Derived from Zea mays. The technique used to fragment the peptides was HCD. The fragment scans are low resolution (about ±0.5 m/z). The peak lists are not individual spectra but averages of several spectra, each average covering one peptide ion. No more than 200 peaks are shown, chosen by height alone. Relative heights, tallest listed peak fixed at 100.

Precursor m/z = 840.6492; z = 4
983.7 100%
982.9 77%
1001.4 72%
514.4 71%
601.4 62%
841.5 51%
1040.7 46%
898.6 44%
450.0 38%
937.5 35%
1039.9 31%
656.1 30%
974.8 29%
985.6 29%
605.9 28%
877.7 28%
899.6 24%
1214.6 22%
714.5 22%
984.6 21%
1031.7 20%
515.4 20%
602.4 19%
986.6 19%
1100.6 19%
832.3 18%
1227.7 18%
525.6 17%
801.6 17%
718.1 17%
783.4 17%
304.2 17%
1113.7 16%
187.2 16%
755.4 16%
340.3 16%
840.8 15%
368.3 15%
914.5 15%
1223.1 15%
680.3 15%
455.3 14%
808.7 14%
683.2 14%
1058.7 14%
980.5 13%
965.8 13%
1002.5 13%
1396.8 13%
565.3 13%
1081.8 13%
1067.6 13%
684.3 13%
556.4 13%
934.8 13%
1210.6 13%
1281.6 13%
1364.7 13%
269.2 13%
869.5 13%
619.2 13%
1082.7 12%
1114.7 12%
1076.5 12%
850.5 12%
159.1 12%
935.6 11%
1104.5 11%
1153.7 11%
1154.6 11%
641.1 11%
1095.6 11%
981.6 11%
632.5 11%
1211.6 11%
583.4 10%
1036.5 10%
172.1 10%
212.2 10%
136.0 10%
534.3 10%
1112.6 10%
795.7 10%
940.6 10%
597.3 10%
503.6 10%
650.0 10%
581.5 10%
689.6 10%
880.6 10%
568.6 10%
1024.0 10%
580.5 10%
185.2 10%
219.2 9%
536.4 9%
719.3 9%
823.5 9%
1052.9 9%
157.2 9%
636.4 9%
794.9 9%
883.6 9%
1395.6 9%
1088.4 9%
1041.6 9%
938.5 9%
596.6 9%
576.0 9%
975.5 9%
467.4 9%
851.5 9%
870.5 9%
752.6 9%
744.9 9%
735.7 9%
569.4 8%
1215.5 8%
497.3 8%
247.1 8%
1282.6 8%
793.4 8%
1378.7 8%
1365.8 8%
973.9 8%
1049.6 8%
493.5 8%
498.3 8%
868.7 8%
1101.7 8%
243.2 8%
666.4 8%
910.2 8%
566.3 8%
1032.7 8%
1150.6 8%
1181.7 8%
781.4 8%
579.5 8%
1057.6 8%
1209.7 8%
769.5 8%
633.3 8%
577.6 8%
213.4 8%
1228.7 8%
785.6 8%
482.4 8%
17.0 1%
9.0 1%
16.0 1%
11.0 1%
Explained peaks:
y5	514.4
y6	601.4
y7	714.5
y8	801.6
y9	898.6
y9^2	450.0
y10	985.6
y12	1113.7
y13	1227.7
y14	1364.7
y18^2	934.8
y19^2	982.9
y19^3	656.1
y20^2	1039.9
b2	187.2
b8	755.4
b13^2	577.6
b14	1210.6
b15	1281.6
y6-18	583.4
y9-18	880.6
y13-18	1209.7
b7-18	666.4
b16-17	1378.7
b10 or y27^3	869.5
y17^2 or b19^2	877.7
y5+i	515.4
y6+i	602.4
y9+i	899.6
y10+i	986.6
y12+i	1114.7
b14+i	1211.6
y13+i	1228.7
b15+i	1282.6
y14+i	1365.8
Plausible peptides:
  VSSEGSHAGGLGNGANPNFQNHNGASPSISPGNVK	99%
Chemical formula: C139H215N47O51
Theoretical neutral mass: 3358.5675 Da
Backbone bonds with an ion: 16 of 34
Residues the ladder does not order: V1-S2, S3-A8, G9-N13, N18-N21, G24-A25, P31-K35